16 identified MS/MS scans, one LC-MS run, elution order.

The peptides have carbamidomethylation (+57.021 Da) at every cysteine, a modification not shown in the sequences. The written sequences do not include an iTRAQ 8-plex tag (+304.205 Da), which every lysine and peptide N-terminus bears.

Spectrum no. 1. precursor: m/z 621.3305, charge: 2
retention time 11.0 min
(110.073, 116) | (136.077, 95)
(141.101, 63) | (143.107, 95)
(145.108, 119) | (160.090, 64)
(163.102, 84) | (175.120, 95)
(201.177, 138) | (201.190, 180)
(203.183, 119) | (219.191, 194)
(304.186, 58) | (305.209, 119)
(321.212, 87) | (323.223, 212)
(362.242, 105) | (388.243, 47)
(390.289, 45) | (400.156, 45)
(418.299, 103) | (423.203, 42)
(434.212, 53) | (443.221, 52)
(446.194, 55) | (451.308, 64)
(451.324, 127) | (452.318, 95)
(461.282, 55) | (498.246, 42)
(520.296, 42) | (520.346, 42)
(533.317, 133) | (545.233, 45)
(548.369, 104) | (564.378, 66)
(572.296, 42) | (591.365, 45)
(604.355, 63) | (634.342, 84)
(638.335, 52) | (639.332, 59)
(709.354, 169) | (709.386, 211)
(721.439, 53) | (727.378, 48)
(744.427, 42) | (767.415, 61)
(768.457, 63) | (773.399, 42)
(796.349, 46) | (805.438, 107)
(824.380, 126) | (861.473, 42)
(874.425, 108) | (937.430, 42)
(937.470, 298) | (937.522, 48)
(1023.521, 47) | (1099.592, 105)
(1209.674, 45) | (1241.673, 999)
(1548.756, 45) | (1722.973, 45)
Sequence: IDAYAQTR (prob. 0.90)
Matched peaks: 1241.67: p; 709.35: y6; 533.32: b2; 824.38: y7; 305.21: cleaved tag; 175.12: y1; 604.36: b3; 767.42: b4

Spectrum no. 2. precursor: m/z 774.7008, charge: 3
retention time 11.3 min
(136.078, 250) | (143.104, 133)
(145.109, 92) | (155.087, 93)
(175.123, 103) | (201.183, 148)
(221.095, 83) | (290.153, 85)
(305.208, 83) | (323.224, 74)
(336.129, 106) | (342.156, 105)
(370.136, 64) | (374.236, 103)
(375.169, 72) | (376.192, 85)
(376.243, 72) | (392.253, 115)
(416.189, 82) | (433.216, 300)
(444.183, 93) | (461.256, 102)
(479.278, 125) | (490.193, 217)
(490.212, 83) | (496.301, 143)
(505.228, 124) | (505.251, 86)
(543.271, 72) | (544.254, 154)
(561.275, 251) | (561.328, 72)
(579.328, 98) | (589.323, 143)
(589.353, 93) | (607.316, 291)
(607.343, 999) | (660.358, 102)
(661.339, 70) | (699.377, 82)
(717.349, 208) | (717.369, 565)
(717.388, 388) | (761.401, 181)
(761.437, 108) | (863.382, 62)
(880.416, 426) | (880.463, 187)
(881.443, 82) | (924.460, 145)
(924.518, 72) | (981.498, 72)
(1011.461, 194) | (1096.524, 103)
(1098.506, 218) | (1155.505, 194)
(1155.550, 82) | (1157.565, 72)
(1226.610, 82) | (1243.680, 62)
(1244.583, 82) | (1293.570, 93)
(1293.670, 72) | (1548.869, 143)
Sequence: SSQPGYGDAGSMYGVQGSGGR (prob. 0.99)
Matched peaks: 607.34: b3; 717.37: y8; 880.42: y9; 433.22: y5; 561.28: y6; 136.08: imm Y; 1098.51: y11; 490.19: internal-PGYGD; 1011.46: y10; 1155.51: y12; 761.40: b5; 544.25: y6-NH3; 924.46: b6; 589.32: b3-H2O; 479.28: b2; 1096.52: b8; 376.19: y4; 416.19: y5-NH3; 543.27: y6-H2O; 981.50: b7; 375.17: internal-PGYG

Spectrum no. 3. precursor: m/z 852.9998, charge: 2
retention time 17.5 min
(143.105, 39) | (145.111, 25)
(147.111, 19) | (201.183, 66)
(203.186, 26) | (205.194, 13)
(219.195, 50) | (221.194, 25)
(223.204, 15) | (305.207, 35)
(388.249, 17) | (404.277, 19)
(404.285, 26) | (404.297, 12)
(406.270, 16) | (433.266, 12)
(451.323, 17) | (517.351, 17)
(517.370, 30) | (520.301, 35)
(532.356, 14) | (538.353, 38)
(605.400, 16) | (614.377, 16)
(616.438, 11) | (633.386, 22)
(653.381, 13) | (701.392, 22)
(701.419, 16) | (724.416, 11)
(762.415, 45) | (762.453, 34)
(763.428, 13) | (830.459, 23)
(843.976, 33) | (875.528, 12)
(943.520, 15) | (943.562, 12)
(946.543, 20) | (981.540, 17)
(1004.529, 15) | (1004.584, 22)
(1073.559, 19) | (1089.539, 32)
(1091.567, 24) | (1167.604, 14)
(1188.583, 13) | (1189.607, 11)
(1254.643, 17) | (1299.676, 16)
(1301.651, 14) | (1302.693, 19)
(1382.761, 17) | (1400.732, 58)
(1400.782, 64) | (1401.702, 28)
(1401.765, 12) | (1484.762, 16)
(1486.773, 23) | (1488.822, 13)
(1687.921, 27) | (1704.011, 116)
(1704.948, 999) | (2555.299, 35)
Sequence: TNLELESYK (prob. 0.90)
Matched peaks: 1704.95: p; 762.42: b4; 520.30: b2; 843.98: p-H2O++; 1091.57: b7; 830.46: y4; 633.39: b3; 1073.56: b7-H2O; 451.32: y1; 1254.64: b8; 605.40: a3; 614.38: y2; 701.42: y3; 875.53: b5

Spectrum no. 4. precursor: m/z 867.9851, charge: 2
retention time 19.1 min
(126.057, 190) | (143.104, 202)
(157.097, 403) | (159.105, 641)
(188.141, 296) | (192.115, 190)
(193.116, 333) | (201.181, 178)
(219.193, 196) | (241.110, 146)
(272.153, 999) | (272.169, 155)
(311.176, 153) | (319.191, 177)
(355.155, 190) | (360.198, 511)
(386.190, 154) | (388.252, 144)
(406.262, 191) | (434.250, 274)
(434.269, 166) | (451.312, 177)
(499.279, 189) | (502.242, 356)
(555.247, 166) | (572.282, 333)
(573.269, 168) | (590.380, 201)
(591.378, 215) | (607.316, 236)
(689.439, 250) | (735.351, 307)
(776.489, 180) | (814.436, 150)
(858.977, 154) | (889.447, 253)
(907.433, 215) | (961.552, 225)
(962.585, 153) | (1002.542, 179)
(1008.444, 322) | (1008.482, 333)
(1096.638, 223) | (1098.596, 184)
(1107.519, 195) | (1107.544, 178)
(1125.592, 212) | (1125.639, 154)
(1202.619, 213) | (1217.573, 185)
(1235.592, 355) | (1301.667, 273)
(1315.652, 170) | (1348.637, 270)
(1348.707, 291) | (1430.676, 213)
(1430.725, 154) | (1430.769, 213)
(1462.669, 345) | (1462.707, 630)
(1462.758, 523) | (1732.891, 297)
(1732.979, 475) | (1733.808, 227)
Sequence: EVEAIGGNIGASASR (prob. 0.90)
Matched peaks: 434.25: b1; 1301.67: y14; 889.45: y10; 1202.62: y13; 406.26: a1; 1002.54: y11; 858.98: p-H2O++

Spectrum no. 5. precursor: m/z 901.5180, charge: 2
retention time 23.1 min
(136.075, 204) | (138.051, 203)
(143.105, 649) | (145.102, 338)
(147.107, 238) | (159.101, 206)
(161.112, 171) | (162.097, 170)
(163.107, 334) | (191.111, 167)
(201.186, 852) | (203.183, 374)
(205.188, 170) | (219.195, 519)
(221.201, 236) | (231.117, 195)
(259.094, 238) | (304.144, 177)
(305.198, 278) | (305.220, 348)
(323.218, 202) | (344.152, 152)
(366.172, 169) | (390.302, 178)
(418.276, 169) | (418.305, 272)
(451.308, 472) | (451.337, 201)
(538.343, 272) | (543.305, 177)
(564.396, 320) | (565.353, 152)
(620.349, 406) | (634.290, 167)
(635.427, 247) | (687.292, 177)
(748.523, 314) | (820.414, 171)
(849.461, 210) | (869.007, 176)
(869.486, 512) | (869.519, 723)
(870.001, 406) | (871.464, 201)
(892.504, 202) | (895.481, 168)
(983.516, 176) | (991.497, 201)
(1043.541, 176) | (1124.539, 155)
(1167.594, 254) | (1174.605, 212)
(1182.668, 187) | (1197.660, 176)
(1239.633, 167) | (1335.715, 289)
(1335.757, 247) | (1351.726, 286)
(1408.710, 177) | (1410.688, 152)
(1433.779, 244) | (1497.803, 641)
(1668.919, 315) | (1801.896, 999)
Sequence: LSDAESM(ox)IALK (prob. 0.90)
Matched peaks: 620.35: b3; 564.40: y2; 748.52: y4; 1351.73: b10; 1167.59: b8; 635.43: y3; 892.50: p-H2O++; 1182.67: y8; 390.30: a1

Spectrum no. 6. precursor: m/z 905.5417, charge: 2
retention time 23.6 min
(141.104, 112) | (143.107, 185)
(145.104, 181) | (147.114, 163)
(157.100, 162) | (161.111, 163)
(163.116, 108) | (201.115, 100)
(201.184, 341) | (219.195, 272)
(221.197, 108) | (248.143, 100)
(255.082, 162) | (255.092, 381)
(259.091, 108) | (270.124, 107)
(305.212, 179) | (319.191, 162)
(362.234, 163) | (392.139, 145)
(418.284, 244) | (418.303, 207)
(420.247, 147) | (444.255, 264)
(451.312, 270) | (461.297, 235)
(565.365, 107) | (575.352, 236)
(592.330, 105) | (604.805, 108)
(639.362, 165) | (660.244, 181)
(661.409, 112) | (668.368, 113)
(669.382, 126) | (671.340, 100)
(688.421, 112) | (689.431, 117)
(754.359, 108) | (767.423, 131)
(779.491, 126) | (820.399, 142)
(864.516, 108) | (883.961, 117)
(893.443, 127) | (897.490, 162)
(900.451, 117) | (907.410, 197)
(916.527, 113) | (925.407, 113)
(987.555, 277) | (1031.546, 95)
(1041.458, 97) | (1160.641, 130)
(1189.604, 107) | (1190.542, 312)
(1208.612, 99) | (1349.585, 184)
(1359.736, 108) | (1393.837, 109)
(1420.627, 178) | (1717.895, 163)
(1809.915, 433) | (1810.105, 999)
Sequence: GVNIVEDSLQK (prob. 0.90)
Matched peaks: 451.31: y1; 575.35: b3; 461.30: b2; 305.21: cleaved tag; 362.23: b1; 779.49: y4; 916.53: b6; 688.42: b4; 1359.74: b10; 1031.55: b7

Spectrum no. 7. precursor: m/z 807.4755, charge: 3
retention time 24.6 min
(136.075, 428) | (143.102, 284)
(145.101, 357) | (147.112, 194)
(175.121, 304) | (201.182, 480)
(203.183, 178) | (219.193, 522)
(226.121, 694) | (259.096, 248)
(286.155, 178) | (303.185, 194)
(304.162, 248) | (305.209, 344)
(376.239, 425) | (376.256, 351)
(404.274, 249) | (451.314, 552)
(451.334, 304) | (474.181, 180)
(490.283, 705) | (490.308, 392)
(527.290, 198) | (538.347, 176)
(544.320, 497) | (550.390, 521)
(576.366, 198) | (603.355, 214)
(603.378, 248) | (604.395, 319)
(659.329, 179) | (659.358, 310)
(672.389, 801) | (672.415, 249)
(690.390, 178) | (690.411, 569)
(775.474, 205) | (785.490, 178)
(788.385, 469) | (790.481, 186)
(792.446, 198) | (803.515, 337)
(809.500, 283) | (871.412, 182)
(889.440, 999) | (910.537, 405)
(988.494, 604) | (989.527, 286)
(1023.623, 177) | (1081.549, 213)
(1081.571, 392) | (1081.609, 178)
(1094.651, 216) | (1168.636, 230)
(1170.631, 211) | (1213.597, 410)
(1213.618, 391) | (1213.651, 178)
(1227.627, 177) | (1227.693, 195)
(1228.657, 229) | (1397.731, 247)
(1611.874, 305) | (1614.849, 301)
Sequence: VTVSTYSGAGVALTSTAVK (prob. 0.99)
Matched peaks: 451.31: y1; 550.39: y2; 136.08: imm Y; 910.54: y6; 1081.57: b8-H2O; 305.21: cleaved tag; 604.40: b3; 1611.87: b14; 809.50: y5; 404.27: b1; 1397.73: b12; 1094.65: y8; 1170.63: b9; 1023.62: y7; 1227.63: b10

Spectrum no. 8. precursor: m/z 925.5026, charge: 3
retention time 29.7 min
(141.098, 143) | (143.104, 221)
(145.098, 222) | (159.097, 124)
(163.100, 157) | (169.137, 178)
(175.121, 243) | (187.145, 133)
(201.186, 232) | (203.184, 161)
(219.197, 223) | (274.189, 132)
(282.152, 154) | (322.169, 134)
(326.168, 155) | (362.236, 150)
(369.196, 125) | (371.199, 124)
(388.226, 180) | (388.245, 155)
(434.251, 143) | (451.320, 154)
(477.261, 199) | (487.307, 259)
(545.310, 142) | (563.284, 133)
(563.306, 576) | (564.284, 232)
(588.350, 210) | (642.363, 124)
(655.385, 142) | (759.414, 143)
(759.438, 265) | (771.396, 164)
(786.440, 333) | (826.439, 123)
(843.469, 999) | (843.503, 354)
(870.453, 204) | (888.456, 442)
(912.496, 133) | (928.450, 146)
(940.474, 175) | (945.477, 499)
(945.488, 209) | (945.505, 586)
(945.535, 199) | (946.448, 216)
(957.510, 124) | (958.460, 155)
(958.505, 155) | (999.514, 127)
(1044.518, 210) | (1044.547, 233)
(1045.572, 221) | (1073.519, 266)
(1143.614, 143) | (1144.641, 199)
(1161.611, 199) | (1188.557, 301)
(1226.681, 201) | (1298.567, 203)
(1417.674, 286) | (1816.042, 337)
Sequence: EHAEVEFTVGPIPVDDNIGK (prob. 0.90)
Matched peaks: 870.45: b5; 771.40: b4; 451.32: y1; 434.25: b1; 1143.61: y8-H2O; 999.51: b6; 642.36: b3
Another precursor seems to contribute: GNSPVEGVVTLTQDDNGPTTVNVR (3+, m/z 925.16): 175.12: y1; 274.19: y2; 588.35: y5; 759.44: b5; 843.47: y8; 957.51: y9

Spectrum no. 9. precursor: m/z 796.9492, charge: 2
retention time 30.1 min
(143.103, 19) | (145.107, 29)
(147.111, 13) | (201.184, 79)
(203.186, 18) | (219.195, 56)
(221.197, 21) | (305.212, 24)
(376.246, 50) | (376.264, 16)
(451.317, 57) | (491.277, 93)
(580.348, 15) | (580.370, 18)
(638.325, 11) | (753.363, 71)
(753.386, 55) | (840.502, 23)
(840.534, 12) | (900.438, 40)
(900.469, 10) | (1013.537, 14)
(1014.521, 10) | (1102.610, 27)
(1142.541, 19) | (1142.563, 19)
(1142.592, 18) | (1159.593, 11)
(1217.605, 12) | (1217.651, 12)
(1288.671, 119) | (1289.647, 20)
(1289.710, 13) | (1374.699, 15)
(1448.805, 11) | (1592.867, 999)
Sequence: ADFDFLEK (prob. 0.99)
Matched peaks: 1592.87: p; 491.28: b2; 753.36: b4; 451.32: y1; 376.25: b1; 900.44: b5; 1102.61: y6; 305.21: cleaved tag; 840.50: y4; 1142.56: b7; 580.37: y2; 1013.54: b6; 1217.65: y7

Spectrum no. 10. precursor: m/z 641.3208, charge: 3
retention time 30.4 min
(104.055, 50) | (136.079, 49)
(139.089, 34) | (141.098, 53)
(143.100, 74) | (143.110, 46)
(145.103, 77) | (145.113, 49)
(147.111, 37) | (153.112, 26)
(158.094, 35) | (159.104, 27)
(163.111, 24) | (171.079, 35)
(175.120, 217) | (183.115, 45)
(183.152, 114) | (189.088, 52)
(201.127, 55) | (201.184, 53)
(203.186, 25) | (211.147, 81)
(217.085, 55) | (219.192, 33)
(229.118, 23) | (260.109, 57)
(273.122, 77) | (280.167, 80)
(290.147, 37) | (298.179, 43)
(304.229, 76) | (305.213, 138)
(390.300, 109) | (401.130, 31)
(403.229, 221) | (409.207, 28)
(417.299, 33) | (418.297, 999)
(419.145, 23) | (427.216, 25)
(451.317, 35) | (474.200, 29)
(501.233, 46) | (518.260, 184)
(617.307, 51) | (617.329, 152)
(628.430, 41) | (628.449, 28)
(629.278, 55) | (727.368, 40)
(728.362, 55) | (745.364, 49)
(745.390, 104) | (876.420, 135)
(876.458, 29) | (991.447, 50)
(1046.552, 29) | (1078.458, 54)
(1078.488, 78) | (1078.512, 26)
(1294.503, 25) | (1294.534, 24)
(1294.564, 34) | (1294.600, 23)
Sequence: IPLSESDMQVDLDR (prob. 0.99)
Matched peaks: 418.30: b1; 403.23: y3; 175.12: y1; 518.26: y4; 617.33: y5; 305.21: cleaved tag; 876.42: y7; 183.15: internal-PL-CO; 390.30: a1; 745.39: y6; 211.15: internal-PL; 280.17: internal-PLS-H2O; 1078.49: y9; 273.12: y2-NH3; 260.11: internal-MQ; 728.36: y6-NH3; 217.09: internal-SE; 629.28: internal-PLSESD; 189.09: internal-SE-CO; 104.06: imm M; 991.45: y8; 501.23: y4-NH3; 298.18: internal-PLS; 628.43: b3; 727.37: y6-H2O; 290.15: y2; 158.09: y1-NH3; 1294.56: y11; 1046.55: b7; 474.20: internal-DMQV; 229.12: internal-DL; 419.15: internal-SESD

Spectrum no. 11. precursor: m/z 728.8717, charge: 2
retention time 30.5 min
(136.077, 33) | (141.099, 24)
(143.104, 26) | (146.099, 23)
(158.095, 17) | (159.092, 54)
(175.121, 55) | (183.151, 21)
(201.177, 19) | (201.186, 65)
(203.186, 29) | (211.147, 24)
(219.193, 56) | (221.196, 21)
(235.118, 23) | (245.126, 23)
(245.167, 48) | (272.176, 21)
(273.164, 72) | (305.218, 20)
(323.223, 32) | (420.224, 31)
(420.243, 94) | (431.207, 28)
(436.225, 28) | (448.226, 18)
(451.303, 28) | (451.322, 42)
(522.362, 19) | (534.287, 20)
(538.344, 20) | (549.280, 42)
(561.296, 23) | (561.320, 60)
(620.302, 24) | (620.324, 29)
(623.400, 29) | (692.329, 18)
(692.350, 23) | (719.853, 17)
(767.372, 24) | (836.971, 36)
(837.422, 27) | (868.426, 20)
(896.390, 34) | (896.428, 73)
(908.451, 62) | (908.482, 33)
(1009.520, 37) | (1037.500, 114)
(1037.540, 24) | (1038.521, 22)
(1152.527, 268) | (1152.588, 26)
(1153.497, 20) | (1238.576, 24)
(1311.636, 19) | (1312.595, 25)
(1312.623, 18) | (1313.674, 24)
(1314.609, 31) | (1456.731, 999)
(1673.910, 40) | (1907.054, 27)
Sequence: DEAFEIWSR (prob. 0.99)
Matched peaks: 1456.73: p; 1037.50: y8; 420.24: b1; 896.43: b5; 908.45: y7; 561.32: y4; 175.12: y1; 159.09: imm W; 549.28: b2; 1009.52: b6; 620.32: b3; 431.21: y3-NH3; 837.42: y6; 245.13: y2-NH3; 448.23: y3; 719.85: p-H2O++; 158.10: y1-NH3

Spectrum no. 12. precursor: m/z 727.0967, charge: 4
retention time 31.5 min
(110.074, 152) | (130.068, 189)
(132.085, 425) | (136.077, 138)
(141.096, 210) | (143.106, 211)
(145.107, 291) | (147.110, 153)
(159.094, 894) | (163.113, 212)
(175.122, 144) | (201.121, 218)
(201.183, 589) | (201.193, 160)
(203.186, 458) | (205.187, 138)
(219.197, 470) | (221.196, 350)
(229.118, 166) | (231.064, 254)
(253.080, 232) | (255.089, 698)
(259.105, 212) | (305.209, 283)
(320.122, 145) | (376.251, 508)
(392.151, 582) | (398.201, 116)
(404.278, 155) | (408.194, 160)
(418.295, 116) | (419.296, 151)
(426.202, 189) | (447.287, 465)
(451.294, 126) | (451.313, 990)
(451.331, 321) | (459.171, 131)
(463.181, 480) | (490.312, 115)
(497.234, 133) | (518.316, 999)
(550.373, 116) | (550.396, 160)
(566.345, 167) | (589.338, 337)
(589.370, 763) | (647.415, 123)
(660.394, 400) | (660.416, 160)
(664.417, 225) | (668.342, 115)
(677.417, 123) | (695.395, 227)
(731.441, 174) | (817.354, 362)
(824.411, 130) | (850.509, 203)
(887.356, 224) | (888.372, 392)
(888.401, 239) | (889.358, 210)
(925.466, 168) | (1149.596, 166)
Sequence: AAAAAADDDDLDLFGDETEEDK (prob. 0.90)
Matched peaks: 518.32: b3; 451.31: y1; 589.37: b4; 376.25: b1; 447.29: b2; 660.39: b5; 695.40: y3; 731.44: b6; 925.47: y5; 566.35: y2; 419.30: a2; 320.12: internal-FGD; 459.17: internal-DDDL

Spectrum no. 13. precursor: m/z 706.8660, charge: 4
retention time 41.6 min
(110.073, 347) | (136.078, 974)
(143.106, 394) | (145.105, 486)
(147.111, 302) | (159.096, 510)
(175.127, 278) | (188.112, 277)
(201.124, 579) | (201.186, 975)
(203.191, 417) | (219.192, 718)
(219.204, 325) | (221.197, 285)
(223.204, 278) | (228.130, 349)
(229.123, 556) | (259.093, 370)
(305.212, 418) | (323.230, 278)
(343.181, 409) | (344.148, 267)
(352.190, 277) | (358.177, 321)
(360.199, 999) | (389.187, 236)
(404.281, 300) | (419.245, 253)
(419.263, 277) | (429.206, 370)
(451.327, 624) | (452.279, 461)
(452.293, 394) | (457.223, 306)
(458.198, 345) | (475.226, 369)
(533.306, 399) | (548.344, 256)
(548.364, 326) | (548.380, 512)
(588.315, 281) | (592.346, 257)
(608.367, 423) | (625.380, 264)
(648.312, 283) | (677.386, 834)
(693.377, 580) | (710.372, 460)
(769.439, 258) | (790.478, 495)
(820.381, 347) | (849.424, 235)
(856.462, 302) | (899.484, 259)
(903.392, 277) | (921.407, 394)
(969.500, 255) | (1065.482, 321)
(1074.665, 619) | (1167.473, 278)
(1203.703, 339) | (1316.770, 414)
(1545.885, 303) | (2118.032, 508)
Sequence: NNDDGTMDIDLIEAAIRDPK (prob. 0.99)
Matched peaks: 451.33: y1; 1074.67: y7; 305.21: cleaved tag; 1316.77: y9; 533.31: b2; 921.41: b6; 820.38: b5; 1203.70: y8; 548.36: y2; 1167.47: b8; 419.26: b1

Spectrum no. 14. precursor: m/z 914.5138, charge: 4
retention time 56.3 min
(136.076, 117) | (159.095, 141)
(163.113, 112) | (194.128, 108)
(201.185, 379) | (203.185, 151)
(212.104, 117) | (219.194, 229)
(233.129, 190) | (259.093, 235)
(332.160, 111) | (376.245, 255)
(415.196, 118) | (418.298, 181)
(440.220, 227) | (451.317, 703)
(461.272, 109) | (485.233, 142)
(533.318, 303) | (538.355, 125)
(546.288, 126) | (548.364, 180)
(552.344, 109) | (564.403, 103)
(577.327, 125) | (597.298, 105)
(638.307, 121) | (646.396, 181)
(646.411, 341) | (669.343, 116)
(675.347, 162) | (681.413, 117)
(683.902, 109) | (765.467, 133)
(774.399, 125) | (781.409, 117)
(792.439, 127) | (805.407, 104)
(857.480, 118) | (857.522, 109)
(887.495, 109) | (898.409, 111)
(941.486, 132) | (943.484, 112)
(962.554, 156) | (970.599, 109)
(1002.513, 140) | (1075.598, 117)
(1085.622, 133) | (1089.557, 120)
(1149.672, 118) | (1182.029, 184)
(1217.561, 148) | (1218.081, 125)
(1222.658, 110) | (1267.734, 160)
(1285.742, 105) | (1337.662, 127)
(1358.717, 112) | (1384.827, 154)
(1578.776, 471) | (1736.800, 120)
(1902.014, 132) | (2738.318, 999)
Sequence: IDLPNLDVTVFPYATLPPLSQDMEETK (prob. 0.90)
Matched peaks: 451.32: y1; 1578.78: y11; 646.41: b3; 533.32: b2; 440.22: internal-DLPN; 418.30: b1; 1267.73: b9-H2O; 1085.62: b7; 941.49: y5; 792.44: y4-H2O; 681.41: y3; 136.08: imm Y; 332.16: internal-PYA; 970.60: b6; 1285.74: b9

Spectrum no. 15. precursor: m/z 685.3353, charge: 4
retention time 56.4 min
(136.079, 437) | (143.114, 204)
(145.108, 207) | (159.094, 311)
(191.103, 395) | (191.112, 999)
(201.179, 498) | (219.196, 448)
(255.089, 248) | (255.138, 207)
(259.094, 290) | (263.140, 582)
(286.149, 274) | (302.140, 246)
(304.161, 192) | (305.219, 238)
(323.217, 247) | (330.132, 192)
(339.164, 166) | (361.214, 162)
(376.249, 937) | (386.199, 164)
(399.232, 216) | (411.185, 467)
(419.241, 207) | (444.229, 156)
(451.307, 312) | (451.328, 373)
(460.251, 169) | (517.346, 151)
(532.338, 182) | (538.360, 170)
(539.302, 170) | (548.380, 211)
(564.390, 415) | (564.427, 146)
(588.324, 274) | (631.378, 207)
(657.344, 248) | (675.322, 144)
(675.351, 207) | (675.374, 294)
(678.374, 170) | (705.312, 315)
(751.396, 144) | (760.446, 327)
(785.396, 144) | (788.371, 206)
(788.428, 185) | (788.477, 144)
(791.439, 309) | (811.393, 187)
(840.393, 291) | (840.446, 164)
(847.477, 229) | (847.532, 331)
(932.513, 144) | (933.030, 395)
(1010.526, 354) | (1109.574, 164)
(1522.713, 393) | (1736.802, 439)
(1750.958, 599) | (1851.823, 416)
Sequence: APDSIVDDVLAEFAADETDRER (prob. 0.90)
Matched peaks: 376.25: b1; 1736.80: y15; 1851.82: y16; 1522.71: y13; 705.31: y12++; 286.15: y2-H2O; 588.32: b3; 657.34: b4-H2O; 675.35: b4; 788.37: y21+++; 304.16: y2; 811.39: y14++

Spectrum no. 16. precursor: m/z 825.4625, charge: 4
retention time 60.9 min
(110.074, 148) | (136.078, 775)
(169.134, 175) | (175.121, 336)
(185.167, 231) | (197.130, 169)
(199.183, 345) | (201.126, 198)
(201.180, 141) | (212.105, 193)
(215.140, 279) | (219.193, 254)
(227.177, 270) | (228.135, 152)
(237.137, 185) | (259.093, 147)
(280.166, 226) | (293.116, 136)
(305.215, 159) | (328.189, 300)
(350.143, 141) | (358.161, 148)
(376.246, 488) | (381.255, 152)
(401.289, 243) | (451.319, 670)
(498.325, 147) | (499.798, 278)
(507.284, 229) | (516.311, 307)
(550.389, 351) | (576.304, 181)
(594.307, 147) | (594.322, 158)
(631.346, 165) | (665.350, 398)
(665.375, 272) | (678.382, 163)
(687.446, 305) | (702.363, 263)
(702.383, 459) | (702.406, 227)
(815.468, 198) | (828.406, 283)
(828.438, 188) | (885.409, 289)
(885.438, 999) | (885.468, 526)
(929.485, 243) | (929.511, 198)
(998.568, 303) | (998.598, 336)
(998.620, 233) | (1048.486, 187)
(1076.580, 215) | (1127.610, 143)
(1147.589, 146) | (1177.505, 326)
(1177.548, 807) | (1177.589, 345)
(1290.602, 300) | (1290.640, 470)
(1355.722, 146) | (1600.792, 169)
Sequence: AMSAYGYEIVQTLIVDIEPDVHVK (prob. 0.99)
Matched peaks: 885.44: b6; 1177.55: b8; 136.08: imm Y; 451.32: y1; 376.25: b1; 1290.64: b9; 665.35: b4; 550.39: y2; 998.60: y6; 687.45: y3; 328.19: internal-IVD; 215.14: internal-TL; 499.80: y6++; 227.18: internal-LI; 507.28: b2; 828.44: b5; 576.30: b3-H2O; 197.13: internal-TL-H2O; 1600.79: b12-H2O; 678.38: y9++; 305.22: cleaved tag; 594.32: b3; 228.14: internal-VQ; 358.16: internal-DIE; 1355.72: y9

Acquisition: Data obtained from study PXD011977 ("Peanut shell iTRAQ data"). Origin (species): Arachis hypogaea. Sample conditions: run type: fraction series; material: shell; extract: high-pH reversed-phase peptide fraction; itraq channels: mixed treatment conditions. The sample was digested using trypsin. These spectra were measured on TripleTOF 5600.